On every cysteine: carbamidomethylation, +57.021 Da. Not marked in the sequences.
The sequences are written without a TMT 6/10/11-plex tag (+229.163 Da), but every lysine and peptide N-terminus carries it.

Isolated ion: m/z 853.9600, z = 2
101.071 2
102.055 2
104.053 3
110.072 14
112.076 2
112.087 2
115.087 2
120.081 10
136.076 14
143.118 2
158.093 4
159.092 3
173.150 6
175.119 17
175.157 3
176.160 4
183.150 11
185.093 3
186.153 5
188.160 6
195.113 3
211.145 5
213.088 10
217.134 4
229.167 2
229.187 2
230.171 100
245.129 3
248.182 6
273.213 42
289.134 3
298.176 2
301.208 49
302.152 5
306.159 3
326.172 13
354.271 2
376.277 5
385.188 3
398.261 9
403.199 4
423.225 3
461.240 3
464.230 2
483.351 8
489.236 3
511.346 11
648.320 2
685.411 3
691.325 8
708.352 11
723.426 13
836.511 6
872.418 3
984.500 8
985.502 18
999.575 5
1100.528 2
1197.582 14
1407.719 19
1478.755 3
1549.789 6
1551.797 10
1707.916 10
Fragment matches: 175.119 = y1 +R, 306.159 = y2 +M, 464.230 = y4 +GT, 708.352 = y6 +PF, 984.500 = y8 +LY, 301.208 = b1 +A, 398.261 = b2 +P, 511.346 = b3 +L, 723.426 = b5 +PD, 836.511 = b6 +L, 999.575 = b7 +Y, 158.093 = y1-NH3, 289.134 = y2-NH3, 691.325 = y6-NH3, 273.213 = a1, 483.351 = a3, 183.150 = int(PL-CO), 185.093 = int(PD-CO), 211.145 = int(PL), 213.088 = int(PD), 217.134 = int(PF-CO), 245.129 = int(PF), 302.152 = int(PFG), 326.172 = int(LPD), 403.199 = int(PFGT), 423.225 = int(PLPD), 489.236 = int(PDLY), 104.053 = immonium M, 112.087 = immonium R-NH3, 120.081 = immonium F, 136.076 = immonium Y, 230.171 = tag ion
What it could be:
- APLPDLYPFGTMR, probability 0.99
Monoisotopic mass: 1705.9065 Da; Error: -0.6 ppm; Share of listed intensity explained: 70%; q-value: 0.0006; From protein: Probable ATP-dependent RNA helicase DDX17 (DDX17, Q92841); Position in protein: 69-81; Taxon: Homo sapiens; Precursor neutral mass: 1705.905 Da; Order not shown by the fragments: P4-D5, P8-F9, G10-T11

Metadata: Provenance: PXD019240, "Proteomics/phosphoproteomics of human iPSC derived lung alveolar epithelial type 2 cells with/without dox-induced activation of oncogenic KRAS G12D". Sample species: Homo sapiens. Recorded for this sample: strain: iPSC line with NKX2-1 GFP and SFTPC tdTomato reporters; material: iPSC-derived alveolar epithelial type 2 cells; genotype: doxycycline-inducible KRAS G12D in AAVS1; extract: whole proteome; tmt mix: doxycycline vs vehicle. The digestion used trypsin. What were the spectra measured on? Q Exactive HF-X. Peaks come from MaxQuant's processed lists, in which most multiply charged fragments are given as 1+.